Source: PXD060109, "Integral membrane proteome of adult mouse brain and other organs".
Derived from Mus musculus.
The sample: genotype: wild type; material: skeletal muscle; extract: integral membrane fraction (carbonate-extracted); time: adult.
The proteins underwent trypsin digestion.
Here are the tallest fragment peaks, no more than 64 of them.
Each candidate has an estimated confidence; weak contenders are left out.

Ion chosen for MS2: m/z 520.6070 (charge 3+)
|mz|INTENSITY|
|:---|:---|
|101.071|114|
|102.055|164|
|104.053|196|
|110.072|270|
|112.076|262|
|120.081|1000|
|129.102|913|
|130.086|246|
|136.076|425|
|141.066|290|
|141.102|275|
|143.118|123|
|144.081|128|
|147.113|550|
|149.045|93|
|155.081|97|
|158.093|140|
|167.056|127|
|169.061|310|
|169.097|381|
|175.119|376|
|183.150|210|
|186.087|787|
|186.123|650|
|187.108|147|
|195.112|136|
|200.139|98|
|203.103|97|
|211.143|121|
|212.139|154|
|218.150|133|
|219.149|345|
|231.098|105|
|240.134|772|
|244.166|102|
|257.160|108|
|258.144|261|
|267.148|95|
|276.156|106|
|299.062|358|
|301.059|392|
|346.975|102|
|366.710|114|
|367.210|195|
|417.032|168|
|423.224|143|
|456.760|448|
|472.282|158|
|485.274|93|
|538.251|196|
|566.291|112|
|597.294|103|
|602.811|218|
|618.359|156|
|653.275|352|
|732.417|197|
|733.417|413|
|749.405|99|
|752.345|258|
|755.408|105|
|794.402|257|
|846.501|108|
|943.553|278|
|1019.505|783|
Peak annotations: 147.113 = y1 +K; 276.156 = y2 +E; 423.224 = y3 +F; 538.251 = y4 +D; 653.275 = y5 +D; 752.345 = y6 +V; 1019.505 = y9 +PGL; 602.811 = y10(2+) +K[Carbamidomethyl]; 186.087 = b2 +AN; 129.102 = y1-H2O; 130.086 = y1-NH3; 258.144 = y2-H2O; 169.061 = b2-NH3; 267.148 = b3-H2O; 158.093 = a2; 257.160 = a3; 102.055 = immonium E; 120.081 = immonium F
First choice: ANVAK[Carbamidomethyl]PGLVDDFEK
Estimated probability: 0.90
Precursor error: +0.0 ppm
Bonds covered: 9 of 13
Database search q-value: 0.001
Source protein: ATP synthase peripheral stalk subunit d, mitochondrial (Atp5pd, Q9DCX2)
Position in protein: 59-72
Neutral mass: 1558.799 Da